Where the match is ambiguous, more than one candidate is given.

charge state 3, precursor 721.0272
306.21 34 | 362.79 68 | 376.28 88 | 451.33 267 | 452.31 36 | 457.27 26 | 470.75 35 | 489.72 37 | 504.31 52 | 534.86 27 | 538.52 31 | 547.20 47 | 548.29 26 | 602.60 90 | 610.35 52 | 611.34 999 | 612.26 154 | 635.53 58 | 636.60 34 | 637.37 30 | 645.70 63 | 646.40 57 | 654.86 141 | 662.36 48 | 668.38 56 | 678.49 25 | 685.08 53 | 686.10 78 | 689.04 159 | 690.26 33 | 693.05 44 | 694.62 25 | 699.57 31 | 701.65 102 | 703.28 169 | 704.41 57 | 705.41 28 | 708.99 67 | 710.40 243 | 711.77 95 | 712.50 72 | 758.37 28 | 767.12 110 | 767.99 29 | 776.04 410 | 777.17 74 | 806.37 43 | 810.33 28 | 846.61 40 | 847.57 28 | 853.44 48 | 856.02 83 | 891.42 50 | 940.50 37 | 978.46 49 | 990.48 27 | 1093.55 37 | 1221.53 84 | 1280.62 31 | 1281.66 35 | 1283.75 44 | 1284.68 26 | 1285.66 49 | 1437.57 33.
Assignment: [+304.2071]-AQGTDNSDQSEIC[+57.0215]K[+304.2071], 99%
Elemental formula: C75[13C]14H147N21[15N]4O34S
Calculated mass: 2160.0614 Da
Mass error: -0.8 ppm
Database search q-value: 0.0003
Organism: Homo sapiens
Neutral mass: 2160.060 Da
Matched peaks:
ion	m/z
y2 2+	306.21
y3 2+	362.79
b1	376.28
y1	451.33
y1 M+1	452.31
y5 2+	470.75
b7 2+	489.72
b2	504.31
y6 2+	534.86
b8 2+	547.20
b9-H2O 2+	602.60
y2	611.34
y2 M+1	612.26
b10 2+	654.86
b4	662.36
y9 2+	693.05
b11-H2O 2+	710.40
b12-H2O 2+	767.12
b12 2+	776.04
y4	853.44
b13 2+	856.02
b6	891.42
y5	940.50
b7	978.46
b8	1093.55
b9	1221.53
b11	1437.57

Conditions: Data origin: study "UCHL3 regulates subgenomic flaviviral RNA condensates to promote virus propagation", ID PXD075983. The origin of the sample is Homo sapiens. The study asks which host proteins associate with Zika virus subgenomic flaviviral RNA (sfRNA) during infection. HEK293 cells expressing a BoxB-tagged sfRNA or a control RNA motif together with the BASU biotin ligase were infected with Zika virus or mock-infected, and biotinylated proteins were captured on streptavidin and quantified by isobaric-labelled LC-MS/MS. The sample: strain: HEK293; material: streptavidin pulldown of cell lysate; extract: biotinylated proteins (BASU proximity labelling, streptavidin enrichment); mixed conditions: ZIKV sfRNA-BoxB or control RNA motif, Zika virus or mock infection. Digestion enzyme: trypsin. Acquisition: CID on Q Exactive HF. Expect fragment mass errors of up to 0.5 m/z.